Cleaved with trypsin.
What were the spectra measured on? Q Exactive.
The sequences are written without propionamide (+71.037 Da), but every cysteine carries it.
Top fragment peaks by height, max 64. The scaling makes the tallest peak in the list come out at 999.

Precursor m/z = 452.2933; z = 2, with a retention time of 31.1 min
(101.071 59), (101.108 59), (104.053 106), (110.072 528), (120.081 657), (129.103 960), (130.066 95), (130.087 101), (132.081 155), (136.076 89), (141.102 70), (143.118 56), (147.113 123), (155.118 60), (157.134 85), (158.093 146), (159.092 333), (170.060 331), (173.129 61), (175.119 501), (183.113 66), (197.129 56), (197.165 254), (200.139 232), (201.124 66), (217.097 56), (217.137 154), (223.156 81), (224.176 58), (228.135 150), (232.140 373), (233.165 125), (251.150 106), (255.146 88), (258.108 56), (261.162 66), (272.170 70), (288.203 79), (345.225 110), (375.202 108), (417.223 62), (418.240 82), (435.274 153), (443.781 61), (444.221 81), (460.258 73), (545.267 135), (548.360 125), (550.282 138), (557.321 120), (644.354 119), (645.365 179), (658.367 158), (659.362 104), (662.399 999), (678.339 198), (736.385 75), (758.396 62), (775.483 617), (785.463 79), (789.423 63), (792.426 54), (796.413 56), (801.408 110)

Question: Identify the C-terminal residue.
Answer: Arginine (R)

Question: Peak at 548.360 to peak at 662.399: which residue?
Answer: Gap: 114.039 | Match: asparagine (N) | Residue mass: 114.043

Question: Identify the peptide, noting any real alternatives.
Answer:
* KINLFLR (prob. 99%)

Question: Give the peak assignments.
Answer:
y_1	175.119
y_2	288.203
y_3	435.274
y_4	548.360
y_5	662.399
y_6	775.483
y_1-NH3	158.093
b_2-H2O	224.176
a_1	101.108
precursor-NH3^2	443.781
internal-NLF	375.202
F immonium	120.081